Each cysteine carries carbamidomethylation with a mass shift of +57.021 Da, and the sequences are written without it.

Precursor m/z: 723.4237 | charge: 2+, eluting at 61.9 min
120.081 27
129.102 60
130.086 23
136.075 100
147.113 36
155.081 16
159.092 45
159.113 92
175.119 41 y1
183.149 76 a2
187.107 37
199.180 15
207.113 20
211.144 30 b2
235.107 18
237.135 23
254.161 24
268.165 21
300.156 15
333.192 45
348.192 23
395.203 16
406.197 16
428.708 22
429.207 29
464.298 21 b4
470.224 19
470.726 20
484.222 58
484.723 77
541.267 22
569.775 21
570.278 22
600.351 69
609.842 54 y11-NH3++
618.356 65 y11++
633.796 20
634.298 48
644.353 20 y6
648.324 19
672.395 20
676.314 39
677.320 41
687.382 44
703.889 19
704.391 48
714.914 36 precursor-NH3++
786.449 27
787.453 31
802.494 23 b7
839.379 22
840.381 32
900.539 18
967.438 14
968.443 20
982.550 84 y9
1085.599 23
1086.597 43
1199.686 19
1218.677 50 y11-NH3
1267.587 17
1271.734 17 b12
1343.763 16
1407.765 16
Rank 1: PIPRPLQPLAMGR
Assignment confidence: possible, 55%
Observed mass: 1444.833 Da

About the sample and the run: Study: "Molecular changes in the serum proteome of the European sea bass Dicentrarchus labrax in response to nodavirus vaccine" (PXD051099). The material is from Dicentrarchus labrax. Sample details: material: blood serum. Cleaved with trypsin. Instrument: Orbitrap Exploris 480.